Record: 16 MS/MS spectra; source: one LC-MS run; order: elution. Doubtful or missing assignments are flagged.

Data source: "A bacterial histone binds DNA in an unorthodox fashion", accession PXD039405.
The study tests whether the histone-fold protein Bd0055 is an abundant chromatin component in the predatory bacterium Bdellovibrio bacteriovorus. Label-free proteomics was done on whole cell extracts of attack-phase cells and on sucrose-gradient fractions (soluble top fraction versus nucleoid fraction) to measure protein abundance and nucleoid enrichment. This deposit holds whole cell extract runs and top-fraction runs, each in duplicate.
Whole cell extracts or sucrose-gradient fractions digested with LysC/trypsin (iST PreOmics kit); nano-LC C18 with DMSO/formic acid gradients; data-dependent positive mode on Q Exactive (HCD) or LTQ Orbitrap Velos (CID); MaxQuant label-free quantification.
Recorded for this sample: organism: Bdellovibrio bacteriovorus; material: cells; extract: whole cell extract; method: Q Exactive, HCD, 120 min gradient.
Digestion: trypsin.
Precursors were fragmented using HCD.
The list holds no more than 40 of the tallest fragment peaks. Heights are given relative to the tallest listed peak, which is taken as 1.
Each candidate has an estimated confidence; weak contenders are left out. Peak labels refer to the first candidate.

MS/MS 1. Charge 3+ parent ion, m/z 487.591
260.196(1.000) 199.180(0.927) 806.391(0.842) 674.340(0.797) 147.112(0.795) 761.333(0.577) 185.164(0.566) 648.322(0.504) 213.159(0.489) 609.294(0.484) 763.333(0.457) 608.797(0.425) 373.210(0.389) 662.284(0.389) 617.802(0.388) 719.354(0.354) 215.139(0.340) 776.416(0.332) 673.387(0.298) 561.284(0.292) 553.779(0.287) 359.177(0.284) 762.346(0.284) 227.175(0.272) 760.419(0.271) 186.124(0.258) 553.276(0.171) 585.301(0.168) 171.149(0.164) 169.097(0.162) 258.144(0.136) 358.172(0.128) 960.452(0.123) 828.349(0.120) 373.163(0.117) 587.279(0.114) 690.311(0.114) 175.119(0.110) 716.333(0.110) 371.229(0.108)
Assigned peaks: 147.112 y1 +K, 260.196 y2 +L, 561.284 y5 +GDE, 648.322 y6 +S, 719.354 y7 +A, 806.391 y8 +S, 553.276 y10^2 +NK(+57.02), 617.802 y11^2 +E, 674.340 y12^2 +L, 227.175 b2 +IL, 371.229 y3-H2O, 608.797 y11-H2O^2, 199.180 a2, 609.294 y11-H2O^2+i
Putative peptide: ILENK(+57.02)SASGDELK [medium]

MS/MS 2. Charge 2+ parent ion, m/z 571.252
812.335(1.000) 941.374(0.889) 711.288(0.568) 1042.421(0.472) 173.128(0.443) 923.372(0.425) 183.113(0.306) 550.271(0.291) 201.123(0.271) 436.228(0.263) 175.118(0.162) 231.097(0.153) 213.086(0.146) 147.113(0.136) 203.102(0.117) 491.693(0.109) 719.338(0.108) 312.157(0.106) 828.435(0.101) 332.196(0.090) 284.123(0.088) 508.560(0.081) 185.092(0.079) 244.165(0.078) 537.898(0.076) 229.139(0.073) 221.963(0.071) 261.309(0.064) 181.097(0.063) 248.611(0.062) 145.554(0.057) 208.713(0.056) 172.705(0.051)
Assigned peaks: 175.118 y1 +R, 436.228 y4 +GGF, 711.288 y6 +C(+57.02)N(+0.98), 812.335 y7 +T, 941.374 y8 +E, 1042.421 y9 +T, 201.123 b2 +VT, 923.372 y8-H2O, 183.113 b2-H2O, 312.157 b3-H2O, 173.128 a2, 203.102 int(TE-CO), 213.086 int(TE-H2O), 231.097 int(TE)
Putative peptide: VTETC(+57.02)N(+0.98)GGFR [high]
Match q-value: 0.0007
Residues the ladder does not order: C5-N6, G7-F9

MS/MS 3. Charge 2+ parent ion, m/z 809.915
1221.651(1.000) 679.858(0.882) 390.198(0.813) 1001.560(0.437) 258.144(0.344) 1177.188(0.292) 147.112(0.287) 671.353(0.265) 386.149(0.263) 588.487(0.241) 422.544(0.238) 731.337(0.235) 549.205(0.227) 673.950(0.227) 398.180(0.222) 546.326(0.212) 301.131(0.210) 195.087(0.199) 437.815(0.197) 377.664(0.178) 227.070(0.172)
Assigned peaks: 147.112 y1 +K, 390.198 y3 +NE, 1001.560 y9, 1221.651 y11 +GY, 679.858 y12^2 +H, 398.180 b3 +PYH, 258.144 y2-H2O, 195.087 int(HG), 301.131 int(YH)
Putative peptide: PYHGYISLNAINEK [fairly high]
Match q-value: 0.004
Source protein: Uncharacterized protein (B9G79_09395, A0A1Z3N8G7)
Species: Bdellovibrio bacteriovorus
Residues the ladder does not order: P1-Y2, G4-Y5, I6-I11, N12-E13

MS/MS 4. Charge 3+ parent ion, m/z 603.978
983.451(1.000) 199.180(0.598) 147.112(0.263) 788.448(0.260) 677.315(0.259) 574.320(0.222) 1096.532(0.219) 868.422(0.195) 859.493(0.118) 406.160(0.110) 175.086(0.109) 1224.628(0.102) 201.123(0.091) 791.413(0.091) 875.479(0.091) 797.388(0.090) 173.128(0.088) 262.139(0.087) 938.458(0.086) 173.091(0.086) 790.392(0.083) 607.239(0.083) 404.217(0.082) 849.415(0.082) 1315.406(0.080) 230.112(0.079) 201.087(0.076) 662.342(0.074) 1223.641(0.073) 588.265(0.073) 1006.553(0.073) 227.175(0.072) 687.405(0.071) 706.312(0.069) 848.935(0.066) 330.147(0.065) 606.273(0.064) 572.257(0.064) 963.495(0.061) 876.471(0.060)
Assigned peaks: 147.112 y1 +K, 262.139 y2 +D, 606.273 y6, 677.315 y7 +A, 790.392 y8 +L, 1224.628 y11 +TFK(+58.01), 662.342 y12^2 +V, 848.935 y16^2, 173.091 y3-H2O^2, 588.265 y6-H2O, 330.147 y7-H2O^2
Putative peptide: INGTTVTFK(+58.01)LAAGDTDK [medium]

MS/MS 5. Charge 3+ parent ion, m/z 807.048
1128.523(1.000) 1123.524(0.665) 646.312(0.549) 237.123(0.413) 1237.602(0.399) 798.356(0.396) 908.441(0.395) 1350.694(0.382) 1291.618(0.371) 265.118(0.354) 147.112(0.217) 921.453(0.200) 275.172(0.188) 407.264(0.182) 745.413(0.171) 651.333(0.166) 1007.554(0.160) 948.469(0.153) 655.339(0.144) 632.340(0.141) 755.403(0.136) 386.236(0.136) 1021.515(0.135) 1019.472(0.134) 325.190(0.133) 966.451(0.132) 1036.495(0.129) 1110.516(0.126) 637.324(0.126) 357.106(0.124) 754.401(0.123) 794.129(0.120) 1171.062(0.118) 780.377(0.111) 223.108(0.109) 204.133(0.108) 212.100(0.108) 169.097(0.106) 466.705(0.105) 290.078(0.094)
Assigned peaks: 147.112 y1 +K, 407.264 y3 +FL, 204.133 y3^2, 651.333 y5 +N(+0.98)E, 780.377 y6 +E, 908.441 y7 +Q, 1036.495 y8 +Q, 1123.524 y9 +S, 1291.618 y11 +PA, 646.312 y11^2, 655.339 b6, 754.401 b7 +V, 1128.523 b11, 1019.472 y8-NH3, 637.324 b6-H2O, 1110.516 b11-H2O, 169.097 int(PA)
Putative peptide: DSKPNIVGDSDPASQQEN(+0.98)EFLK [fairly high]
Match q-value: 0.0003
Source protein: Flagellar motor switch protein FliG C-terminal domain-containing protein (B9G79_14110, A0A1Z3NB04)
Species: Bdellovibrio bacteriovorus
Residues the ladder does not order: D1-I6, G8-D11, P12-A13, N18-E19, F20-L21

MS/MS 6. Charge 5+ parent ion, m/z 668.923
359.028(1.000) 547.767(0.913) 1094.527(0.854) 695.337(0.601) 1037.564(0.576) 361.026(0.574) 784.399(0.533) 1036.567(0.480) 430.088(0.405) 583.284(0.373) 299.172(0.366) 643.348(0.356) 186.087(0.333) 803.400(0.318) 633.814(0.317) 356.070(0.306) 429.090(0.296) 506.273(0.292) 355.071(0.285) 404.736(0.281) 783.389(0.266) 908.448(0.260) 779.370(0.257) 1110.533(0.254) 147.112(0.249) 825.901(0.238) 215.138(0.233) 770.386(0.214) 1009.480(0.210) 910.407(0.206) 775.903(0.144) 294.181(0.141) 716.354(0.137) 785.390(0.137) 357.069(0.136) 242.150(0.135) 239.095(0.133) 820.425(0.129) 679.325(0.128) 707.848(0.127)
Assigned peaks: no ion series assigned
Putative peptide: unassigned

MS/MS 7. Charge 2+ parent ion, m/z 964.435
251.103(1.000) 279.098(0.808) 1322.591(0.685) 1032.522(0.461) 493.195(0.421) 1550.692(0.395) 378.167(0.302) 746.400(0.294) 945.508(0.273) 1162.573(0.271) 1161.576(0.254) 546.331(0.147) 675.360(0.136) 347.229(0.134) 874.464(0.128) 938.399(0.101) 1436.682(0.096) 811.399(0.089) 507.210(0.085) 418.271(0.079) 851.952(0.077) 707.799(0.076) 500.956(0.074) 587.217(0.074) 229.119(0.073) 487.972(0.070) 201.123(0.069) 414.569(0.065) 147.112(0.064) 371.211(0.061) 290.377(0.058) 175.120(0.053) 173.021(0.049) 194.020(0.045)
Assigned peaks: no ion series assigned
Putative peptide: no reliable match

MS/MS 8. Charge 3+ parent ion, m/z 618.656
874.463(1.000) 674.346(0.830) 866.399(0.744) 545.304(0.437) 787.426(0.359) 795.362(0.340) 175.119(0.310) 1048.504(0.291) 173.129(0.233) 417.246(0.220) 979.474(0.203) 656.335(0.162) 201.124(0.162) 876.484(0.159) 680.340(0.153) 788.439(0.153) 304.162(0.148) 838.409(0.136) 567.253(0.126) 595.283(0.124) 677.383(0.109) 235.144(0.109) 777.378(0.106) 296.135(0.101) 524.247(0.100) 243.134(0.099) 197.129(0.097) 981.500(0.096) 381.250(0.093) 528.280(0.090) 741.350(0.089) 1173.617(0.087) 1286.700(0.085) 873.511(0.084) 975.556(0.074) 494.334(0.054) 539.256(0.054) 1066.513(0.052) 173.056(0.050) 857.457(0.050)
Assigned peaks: 175.119 y1 +R, 304.162 y2 +E, 417.246 y3 +L, 545.304 y4 +Q, 674.346 y5 +E, 787.426 y6 +L, 874.463 y7 +S, 1173.617 y10 +DAI, 1286.700 y11 +L, 173.056 b2 +DG, 567.253 b6, 680.340 b7 +L, 795.362 b8 +D, 866.399 b9 +A, 979.474 b10 +I, 1066.513 b11 +S, 528.280 y4-NH3, 656.335 y5-H2O, 1048.504 b11-H2O, 539.256 a6, 838.409 a9, 173.129 int(IS-CO), 201.124 int(IS), 243.134 int(LE), 296.135 int(SAH)
Putative peptide: DGVSAHLDAISLEQLER at M+1 [high]
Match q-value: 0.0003
Source protein: N-methylhydantoinase B (hyuB, Q6MP11)
Species: Bdellovibrio bacteriovorus
Residues the ladder does not order: D1-G2, V3-H6

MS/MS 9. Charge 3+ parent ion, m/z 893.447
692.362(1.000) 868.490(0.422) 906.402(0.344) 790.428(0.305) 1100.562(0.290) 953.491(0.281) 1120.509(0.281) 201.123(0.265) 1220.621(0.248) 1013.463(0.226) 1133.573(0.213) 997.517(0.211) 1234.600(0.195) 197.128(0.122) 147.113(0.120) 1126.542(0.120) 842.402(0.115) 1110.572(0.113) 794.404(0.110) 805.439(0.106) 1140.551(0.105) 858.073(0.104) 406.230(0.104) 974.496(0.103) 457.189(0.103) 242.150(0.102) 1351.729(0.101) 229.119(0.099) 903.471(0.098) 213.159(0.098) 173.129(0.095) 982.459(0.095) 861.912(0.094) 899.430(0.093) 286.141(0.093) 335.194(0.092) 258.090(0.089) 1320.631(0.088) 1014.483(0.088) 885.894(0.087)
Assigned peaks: 147.113 y1 +K, 335.194 y3 +ST, 406.230 y4 +A, 790.428 y8, 953.491 y9 +Y, 1100.562 y10 +F
Putative peptide: VGMVNTLAKSEEGNFFYGVEVASTK at M+1 [fairly high]
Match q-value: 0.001
Source protein: Major outer membrane protein (Bd0427, Q6MQN4)
Species: Bdellovibrio bacteriovorus
Residues the ladder does not order: V1-F15, G18-V21, S23-T24

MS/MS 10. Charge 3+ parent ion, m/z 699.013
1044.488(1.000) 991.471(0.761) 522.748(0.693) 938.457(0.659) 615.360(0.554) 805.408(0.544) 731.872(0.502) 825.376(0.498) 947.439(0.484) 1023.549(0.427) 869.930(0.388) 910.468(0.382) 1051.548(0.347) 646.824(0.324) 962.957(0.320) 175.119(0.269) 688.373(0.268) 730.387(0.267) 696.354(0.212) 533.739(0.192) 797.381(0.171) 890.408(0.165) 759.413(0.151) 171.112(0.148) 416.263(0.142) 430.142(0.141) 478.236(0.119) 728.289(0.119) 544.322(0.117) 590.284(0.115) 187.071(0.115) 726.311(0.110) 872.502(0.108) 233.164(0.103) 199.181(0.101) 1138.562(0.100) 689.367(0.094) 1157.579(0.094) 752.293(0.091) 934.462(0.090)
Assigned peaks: no ion series assigned
Putative peptide: none found

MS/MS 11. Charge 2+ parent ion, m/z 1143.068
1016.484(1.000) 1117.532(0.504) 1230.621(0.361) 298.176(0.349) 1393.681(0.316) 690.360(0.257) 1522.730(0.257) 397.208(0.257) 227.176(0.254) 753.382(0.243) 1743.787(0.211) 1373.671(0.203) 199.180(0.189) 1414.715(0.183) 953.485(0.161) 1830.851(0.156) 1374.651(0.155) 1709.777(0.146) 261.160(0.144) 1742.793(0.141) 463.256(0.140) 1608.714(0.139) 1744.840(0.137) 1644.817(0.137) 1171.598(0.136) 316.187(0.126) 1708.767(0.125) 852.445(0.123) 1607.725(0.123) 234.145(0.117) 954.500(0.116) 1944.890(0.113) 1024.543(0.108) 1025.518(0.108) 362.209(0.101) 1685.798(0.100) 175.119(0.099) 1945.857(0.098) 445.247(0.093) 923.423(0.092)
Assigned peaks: 175.119 y1 +R, 690.360 y5, 1016.484 y8 +PND, 1117.532 y9 +T, 1230.621 y10 +L, 1393.681 y11 +Y, 1522.730 y12 +E, 1685.798 y13 +Y, 1742.793 y14 +G, 1944.890 y16 +N(+0.98)S, 227.176 b2 +LL, 199.180 a2, 1743.787 y14+i
Putative peptide: LLIN(+0.98)SGYEYLTPNDC(+57.02)ILER at M+1 [medium] or LLINSGYEYLTPNDC(+57.02)ILER at M+2 [very low]
Source protein: Type I restriction enzyme endonuclease subunit (hsdR, Q6MH63)
Species: Bdellovibrio bacteriovorus
Likely also present: TTIFLTSM(+15.99)SDFATVNEIYSK (2+), giving 234.145 y2, 316.187 b3, 397.208 y3, 463.256 b4, 753.382 y6, 852.445 y7, 1171.598 y10, 1607.725 y14, 1708.767 y15

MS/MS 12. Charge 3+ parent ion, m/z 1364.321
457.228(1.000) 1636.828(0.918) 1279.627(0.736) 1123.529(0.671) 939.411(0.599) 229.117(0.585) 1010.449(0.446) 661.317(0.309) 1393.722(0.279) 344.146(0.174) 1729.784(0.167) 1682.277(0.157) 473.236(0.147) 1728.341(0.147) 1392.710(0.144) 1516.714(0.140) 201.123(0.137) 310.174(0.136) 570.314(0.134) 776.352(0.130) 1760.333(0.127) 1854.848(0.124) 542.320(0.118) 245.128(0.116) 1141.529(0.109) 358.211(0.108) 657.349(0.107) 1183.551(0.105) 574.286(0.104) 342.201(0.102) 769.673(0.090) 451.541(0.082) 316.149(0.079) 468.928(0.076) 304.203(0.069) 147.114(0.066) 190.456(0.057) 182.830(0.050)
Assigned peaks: 147.114 y1 +K, 310.174 y2 +Y, 473.236 y3 +Y, 574.286 y4 +T, 661.317 y5 +S, 776.352 y6 +D, 939.411 y7 +Y, 1010.449 y8 +A, 1123.529 y9 +L, 1279.627 y11 +GV, 1392.710 y12 +L, 1636.828 y14 +PF, 1760.333 y31^2, 229.117 b2 +LD, 342.201 b3 +L, 457.228 b4 +D, 570.314 b5 +I, 657.349 b6 +S, 201.123 a2, 542.320 a5, 245.128 int(PF), 316.149 int(DIS), 344.146 int(DLD), 358.211 int(PFL), 1393.722 y12+i
Putative peptide: LDLDISATNVQNM(+15.99)IDKN(+0.98)GNYSEPFLGVLAYDSTYYK at M+2 [low] or LDLDISATNVQNM(+15.99)IDKNGN(+0.98)YSEPFLGVLAYDSTYYK at M+2 [very low] or LDLDISATNVQN(+0.98)M(+15.99)IDKNGNYSEPFLGVLAYDSTYYK at M+2 [very low] or LDLDISATN(+0.98)VQNM(+15.99)IDKNGNYSEPFLGVLAYDSTYYK at M+2 [very low]

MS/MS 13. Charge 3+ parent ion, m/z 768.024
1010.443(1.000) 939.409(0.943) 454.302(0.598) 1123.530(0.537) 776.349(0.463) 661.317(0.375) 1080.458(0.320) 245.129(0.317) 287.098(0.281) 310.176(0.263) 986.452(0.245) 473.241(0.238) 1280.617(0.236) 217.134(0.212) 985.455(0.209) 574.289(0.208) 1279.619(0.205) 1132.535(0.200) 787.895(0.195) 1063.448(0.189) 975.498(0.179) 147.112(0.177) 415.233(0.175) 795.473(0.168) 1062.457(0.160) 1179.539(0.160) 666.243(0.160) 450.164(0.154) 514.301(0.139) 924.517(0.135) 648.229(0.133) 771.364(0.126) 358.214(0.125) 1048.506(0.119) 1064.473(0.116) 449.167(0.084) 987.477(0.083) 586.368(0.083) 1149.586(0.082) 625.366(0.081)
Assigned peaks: 147.112 y1 +K, 310.176 y2 +Y, 473.241 y3 +Y, 574.289 y4 +T, 661.317 y5 +S, 776.349 y6 +D, 939.409 y7 +Y, 1010.443 y8 +A, 1123.530 y9 +L, 1279.619 y11 +GV, 287.098 b3 +N(+0.98)GN, 450.164 b4 +Y, 666.243 b6 +SE, 1080.458 b10, 1179.539 b11 +V, 648.229 b6-H2O, 1062.457 b10-H2O, 1063.448 b10-NH3, 217.134 int(PF-CO), 245.129 int(PF), 358.214 int(PFL), 415.233 int(PFLG), 514.301 int(PFLGV), 1280.617 y11+i
Putative peptide: N(+0.98)GNYSEPFLGVLAYDSTYYK [fairly high]
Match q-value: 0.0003
Source protein: Uncharacterized protein (Bd2212, Q6ML11)
Species: Bdellovibrio bacteriovorus
Residues the ladder does not order: N1-N3, S5-E6, P7-L9

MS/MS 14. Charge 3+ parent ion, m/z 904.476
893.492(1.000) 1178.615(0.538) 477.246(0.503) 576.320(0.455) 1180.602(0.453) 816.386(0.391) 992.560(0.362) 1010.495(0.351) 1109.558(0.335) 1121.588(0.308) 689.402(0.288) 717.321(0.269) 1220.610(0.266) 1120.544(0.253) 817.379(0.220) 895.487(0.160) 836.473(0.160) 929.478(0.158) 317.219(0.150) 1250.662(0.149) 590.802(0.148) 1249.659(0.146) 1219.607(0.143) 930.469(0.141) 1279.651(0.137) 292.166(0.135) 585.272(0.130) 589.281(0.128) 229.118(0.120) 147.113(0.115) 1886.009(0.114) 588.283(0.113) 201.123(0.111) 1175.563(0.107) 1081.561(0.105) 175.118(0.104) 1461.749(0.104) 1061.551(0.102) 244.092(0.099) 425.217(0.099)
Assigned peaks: 147.113 y1 +K, 317.219 y3 +GI, 477.246 y4 +C(+57.02), 576.320 y5 +V, 689.402 y6 +I, 836.473 y7 +F, 893.492 y8 +G, 992.560 y9 +V, 1121.588 y10 +E, 1178.615 y11 +G, 1249.659 y12 +A, 292.166 b2 +YK, 1120.544 b9, 1219.607 b10 +V, 1461.749 b12 +LE, 201.123 int(EV-CO), 229.118 int(EV), 244.092 int(QD), 585.272 int(PLMQD), 1220.610 b10+i, 1250.662 y12+i
Putative peptide: YKPFPLMQDVLEAGEVGFIVC(+57.02)GIK at M+1 [high]
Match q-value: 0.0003
Source protein: Elongation factor 4 (lepA, P60930)
Species: Bdellovibrio bacteriovorus
Residues the ladder does not order: Y1-K2, P3-D9, L11-E12, G22-I23

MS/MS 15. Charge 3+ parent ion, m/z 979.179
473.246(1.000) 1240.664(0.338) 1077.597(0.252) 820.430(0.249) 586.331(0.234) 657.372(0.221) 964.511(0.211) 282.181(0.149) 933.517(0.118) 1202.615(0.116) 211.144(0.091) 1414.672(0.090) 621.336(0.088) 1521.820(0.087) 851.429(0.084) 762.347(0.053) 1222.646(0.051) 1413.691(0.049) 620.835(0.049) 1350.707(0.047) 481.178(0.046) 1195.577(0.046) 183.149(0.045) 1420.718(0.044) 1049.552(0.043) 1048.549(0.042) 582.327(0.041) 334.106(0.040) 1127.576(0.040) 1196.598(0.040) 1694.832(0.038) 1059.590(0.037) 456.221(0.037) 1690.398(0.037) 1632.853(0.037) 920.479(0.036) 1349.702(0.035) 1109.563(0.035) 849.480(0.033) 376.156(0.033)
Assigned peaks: 473.246 y5, 586.331 y6 +L, 657.372 y7 +A, 820.430 y8 +Y, 933.517 y9 +L, 1048.549 y10 +D, 1195.577 y11 +M(+15.99), 1413.691 y13 +FA, 211.144 b2 +IP, 582.327 b7, 849.480 b10 +GPL, 964.511 b11 +D, 1077.597 b12 +I, 1240.664 b13 +Y, 1521.820 b16 +PLA, 456.221 y5-NH3, 1202.615 y12-CH4SO, 1420.718 y14-CH4SO, 621.336 b8-H2O, 1059.590 b12-H2O, 1222.646 b13-H2O, 183.149 a2, 282.181 int(PLA), 334.106 int(AM(+15.99)D), 376.156 int(M(+15.99)DL), 481.178 int(FAM(+15.99)D), 1049.552 y10+i
Putative peptide: IPGAGSVGPLDIYPLAFAM(+15.99)DLYALPGSGR at M+1 [high]
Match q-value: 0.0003
Source protein: Uncharacterized protein (Bd2672, Q6MJU6)
Species: Bdellovibrio bacteriovorus
Residues the ladder does not order: I1-P2, G3-V7, G8-L10, P14-A16, F17-A18, P25-R29

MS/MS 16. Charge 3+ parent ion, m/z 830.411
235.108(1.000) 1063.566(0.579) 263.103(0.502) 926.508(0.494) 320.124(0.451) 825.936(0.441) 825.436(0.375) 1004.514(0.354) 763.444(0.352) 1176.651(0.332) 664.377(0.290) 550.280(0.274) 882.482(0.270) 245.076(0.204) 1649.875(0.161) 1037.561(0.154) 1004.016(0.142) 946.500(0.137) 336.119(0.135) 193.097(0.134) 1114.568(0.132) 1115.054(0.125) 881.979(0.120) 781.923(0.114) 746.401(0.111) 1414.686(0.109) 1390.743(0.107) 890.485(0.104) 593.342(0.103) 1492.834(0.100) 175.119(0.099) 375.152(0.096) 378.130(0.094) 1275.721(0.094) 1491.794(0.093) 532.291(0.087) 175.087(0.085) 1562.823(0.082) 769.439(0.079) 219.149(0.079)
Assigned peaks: 175.119 y1 +R, 593.342 y5, 664.377 y6 +A, 763.444 y7 +V, 926.508 y8 +Y, 1063.566 y9 +H, 532.291 y9^2, 1176.651 y10 +L, 1275.721 y11 +V, 1390.743 y12 +D, 1491.794 y13 +T, 746.401 y13^2, 1562.823 y14 +A, 781.923 y14^2, 1649.875 y15 +S, 825.436 y15^2, 881.979 y16^2 +I, 946.500 y17^2 +E, 1004.016 y18^2 +D, 263.103 b2 +DF, 320.124 b3 +G, 235.108 a2, 245.076 int(DE), 336.119 int(GYD), 375.152 int(SATD), 825.936 y15^2+i
Putative peptide: DFGYDEISATDVLHYVASIFAR [fairly high]
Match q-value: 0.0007
Residues the ladder does not order: D1-F2, S18-A21